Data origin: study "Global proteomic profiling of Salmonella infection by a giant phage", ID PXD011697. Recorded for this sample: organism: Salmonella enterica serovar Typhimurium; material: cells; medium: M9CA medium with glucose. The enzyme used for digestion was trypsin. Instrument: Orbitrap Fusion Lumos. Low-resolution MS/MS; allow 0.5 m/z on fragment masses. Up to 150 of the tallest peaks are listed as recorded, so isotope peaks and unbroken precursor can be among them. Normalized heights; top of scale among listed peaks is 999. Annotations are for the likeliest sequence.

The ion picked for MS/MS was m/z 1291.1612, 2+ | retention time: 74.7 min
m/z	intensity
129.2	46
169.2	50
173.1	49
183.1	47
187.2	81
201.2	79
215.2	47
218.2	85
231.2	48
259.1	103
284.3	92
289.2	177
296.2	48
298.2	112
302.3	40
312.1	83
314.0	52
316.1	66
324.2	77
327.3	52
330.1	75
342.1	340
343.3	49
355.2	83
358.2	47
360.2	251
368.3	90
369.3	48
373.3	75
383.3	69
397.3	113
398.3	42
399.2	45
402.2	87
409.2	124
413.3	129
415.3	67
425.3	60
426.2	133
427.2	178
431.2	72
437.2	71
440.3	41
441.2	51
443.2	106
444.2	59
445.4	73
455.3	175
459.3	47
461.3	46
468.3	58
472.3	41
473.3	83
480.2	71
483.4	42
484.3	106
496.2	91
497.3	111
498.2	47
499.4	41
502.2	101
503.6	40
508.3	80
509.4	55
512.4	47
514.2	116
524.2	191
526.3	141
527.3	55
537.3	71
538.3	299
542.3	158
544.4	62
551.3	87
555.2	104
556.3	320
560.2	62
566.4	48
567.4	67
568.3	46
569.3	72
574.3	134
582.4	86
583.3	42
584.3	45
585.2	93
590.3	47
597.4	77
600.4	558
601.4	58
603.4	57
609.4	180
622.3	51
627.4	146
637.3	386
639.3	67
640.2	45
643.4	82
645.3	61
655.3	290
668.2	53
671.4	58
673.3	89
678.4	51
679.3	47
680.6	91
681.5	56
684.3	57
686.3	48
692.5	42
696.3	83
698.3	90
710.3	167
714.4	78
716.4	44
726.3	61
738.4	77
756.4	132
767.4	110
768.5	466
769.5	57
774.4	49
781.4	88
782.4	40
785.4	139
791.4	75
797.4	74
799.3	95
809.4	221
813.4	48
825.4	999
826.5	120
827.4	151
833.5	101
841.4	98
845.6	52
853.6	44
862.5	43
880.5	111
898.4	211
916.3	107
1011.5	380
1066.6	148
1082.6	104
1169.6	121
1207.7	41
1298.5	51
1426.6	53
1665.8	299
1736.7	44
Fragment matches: y9 825.4, y6 600.4, y8 768.5, y10 1011.5, b3-18 342.1, b5-18 556.3, y17 1665.8, b6-18 655.3, b3 360.2, b9-18 898.4, y3 289.2, b4-18 455.3, b8-18 827.4, b11-18 1066.6, b5 574.3, b7-18 756.4, y12 1169.6, y9 isotope 826.5, b9 916.3, y11 1082.6, b2 259.1, y17^2+ 833.5, b6 673.3, y4 402.2, y6-18 582.4, y2 218.2, b4 473.3, y2-17 201.2, a4 445.4, a6 645.3, y6 isotope 601.4, y7 671.4, y8 isotope 769.5, b8 845.6, b7 774.4, a2 231.2, y1-18 129.2, y6-18 isotope 583.3
Putative peptide: EETITVTAAPAAQESAWGPAPTIAAK
Match confidence: 99%
Elemental formula: C114H181N29O39 | Calculated mass: 2580.3071 Da | Mass error: +0.3 ppm | Explained intensity: 43% | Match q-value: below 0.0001 | Observed mass: 2580.308 Da | Order not shown by the fragments: P10-E14, P21-T22, A25-K26